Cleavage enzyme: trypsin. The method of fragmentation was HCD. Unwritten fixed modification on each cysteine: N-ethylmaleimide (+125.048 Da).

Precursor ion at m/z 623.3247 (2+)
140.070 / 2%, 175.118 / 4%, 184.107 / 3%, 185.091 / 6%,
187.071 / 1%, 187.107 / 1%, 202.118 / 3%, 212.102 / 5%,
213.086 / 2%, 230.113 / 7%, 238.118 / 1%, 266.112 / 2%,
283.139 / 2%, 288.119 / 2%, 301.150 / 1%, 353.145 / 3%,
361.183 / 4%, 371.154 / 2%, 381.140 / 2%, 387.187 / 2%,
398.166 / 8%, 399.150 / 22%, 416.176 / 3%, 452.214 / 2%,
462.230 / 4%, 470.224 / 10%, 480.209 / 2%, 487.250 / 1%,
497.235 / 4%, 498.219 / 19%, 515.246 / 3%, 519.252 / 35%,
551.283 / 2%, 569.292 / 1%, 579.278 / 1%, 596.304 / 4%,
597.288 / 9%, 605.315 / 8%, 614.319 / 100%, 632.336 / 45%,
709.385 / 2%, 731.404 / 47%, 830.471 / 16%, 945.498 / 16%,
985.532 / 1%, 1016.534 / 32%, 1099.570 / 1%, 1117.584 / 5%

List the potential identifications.
QTADVVLGTGER
Confidence: 0.99

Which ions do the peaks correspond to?
175.118 is y1, 187.071 is int AD, 202.118 is a2, 212.102 is b2-H2O, 213.086 is b2-NH3, 230.113 is b2, 283.139 is b3-H2O, 288.119 is int TAD, 301.150 is b3, 361.183 is y3, 387.187 is int TADV, 398.166 is b4-H2O, 399.150 is b4-NH3, 416.176 is b4, 462.230 is y4, 487.250 is a5, 497.235 is b5-H2O, 498.219 is b5-NH3, 515.246 is b5, 519.252 is y5, 596.304 is b6-H2O, 597.288 is b6-NH3, 614.319 is b6, 632.336 is y6, 709.385 is b7-H2O, 731.404 is y7, 830.471 is y8, 945.498 is y9, 1016.534 is y10, 1099.570 is y11-H2O, 1117.584 is y11

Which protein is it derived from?
FGENESH: predicted gene_11.83 protein (FGENESH: predicted gene_11.83, A0A0K3CR97, Rhodotorula toruloides), residues 383 to 394 (not unique: other genes encoding it, 2).

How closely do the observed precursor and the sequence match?
Since the calculated m/z is 623.3253, the error works out to -1.0 ppm.

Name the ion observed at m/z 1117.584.
The ion y11 accounts for m/z 1117.584: the last 11 residues (TADVVLGTGER), charge 1+.